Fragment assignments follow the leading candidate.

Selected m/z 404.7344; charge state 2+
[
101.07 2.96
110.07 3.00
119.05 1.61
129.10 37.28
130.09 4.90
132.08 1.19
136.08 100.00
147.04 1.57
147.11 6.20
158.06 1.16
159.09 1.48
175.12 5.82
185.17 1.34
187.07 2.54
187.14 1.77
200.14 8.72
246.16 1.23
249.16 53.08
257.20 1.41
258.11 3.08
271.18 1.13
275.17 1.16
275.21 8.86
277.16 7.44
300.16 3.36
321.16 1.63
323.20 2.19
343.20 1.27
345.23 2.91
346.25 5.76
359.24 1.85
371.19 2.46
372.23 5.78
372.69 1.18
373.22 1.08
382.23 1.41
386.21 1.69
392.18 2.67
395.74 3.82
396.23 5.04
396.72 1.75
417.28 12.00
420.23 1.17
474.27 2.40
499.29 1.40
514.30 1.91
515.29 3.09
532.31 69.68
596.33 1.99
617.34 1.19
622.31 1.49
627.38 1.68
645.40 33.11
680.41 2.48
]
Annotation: 147.11 y1+; 275.21 y2+; 346.25 y3+; 417.28 y4+; 532.31 y5+; 645.40 y6+; 323.20 y6++; 277.16 b2+; 392.18 b3+; 129.10 y1-H2O+; 130.09 y1-NH3+; 257.20 y2-H2O+; 514.30 y5-H2O+; 515.29 y5-NH3+; 627.38 y6-H2O+; 249.16 a2+; 187.07 int. DA; 200.14 int. AK; 258.11 int. DAA; 271.18 int. AAK; 300.16 int. LDA; 371.19 int. LDAA; 386.21 int. DAAK; 136.08 immonium Y
Peptide: YLDAAKK
Posterior probability: 0.99
Runners-up: none close
Modifications: none
Monoisotopic mass: 807.4491 Da
Precursor neutral mass: 807.454 Da

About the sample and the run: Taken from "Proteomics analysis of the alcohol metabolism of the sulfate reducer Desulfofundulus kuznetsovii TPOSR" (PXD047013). Taxon: Desulfofundulus sp. TPOSR. The sample: strain: TPOSR (DSM 110707); genome: GCF_011393055.1; material: cells; treatment: lactate (20 mM) as electron donor; time: mid-exponential phase. Cleaved with trypsin. Instrument: Orbitrap Exploris 480; fragmentation: HCD.